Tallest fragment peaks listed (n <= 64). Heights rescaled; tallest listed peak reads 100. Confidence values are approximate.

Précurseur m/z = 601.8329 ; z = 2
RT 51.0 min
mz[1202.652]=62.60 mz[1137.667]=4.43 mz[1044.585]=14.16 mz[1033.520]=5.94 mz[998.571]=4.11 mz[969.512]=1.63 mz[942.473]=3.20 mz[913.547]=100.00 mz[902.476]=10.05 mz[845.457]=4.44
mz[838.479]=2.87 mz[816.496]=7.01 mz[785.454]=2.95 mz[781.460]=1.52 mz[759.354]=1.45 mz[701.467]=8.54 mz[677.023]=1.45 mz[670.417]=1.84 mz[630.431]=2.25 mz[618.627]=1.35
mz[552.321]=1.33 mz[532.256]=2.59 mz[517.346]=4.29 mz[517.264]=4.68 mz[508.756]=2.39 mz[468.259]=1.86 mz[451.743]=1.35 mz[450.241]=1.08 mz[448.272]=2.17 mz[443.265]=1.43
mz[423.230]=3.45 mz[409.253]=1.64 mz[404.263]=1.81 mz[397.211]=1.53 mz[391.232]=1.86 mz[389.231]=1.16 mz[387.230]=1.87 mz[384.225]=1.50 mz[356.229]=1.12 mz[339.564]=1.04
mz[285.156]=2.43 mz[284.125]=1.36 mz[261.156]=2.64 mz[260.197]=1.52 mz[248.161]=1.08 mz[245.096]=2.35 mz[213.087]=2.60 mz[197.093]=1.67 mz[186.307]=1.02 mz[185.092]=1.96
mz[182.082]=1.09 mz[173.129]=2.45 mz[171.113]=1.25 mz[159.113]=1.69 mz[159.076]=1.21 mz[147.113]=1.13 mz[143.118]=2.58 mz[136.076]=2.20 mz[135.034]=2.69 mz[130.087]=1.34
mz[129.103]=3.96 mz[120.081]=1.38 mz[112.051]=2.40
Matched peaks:
| m/z | ion |
|---|---|
| 129.103 | y1-H2O |
| 130.087 | y1-NH3 |
| 147.113 | y1 |
| 159.076 | b2 |
| 185.092 | int(PD-CO) |
| 213.087 | int(PD) |
| 248.161 | y2 |
| 284.125 | int(PDA) |
| 397.211 | int(PDAI) |
| 404.263 | y3 |
| 448.272 | y8-H2O++ |
| 517.346 | y4 |
| 630.431 | y5 |
| 701.467 | y6 |
| 816.496 | y7 |
| 913.547 | y8 |
| 1044.585 | y9 |
| 1202.652 | parent |
Proposed sequence: SAMPDAIIRTK, probability 99%
PTMs: none; Theoretical neutral mass: 1201.6489 Da; Precursor error: +2.0 ppm; Explained intensity: 67%; Bonds covered: 9 of 10

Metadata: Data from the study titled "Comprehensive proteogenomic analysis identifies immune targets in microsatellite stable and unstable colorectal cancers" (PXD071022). Sample from Homo sapiens. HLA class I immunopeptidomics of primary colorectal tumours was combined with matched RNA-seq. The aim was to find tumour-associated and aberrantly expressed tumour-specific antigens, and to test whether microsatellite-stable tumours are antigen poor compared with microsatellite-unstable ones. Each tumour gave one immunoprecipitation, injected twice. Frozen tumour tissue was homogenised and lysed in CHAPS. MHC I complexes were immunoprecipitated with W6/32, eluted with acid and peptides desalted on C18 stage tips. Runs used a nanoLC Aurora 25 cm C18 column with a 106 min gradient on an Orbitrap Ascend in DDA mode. No enzymatic digestion preceded the measurement of these peptides. Acquisition was done on Orbitrap Ascend.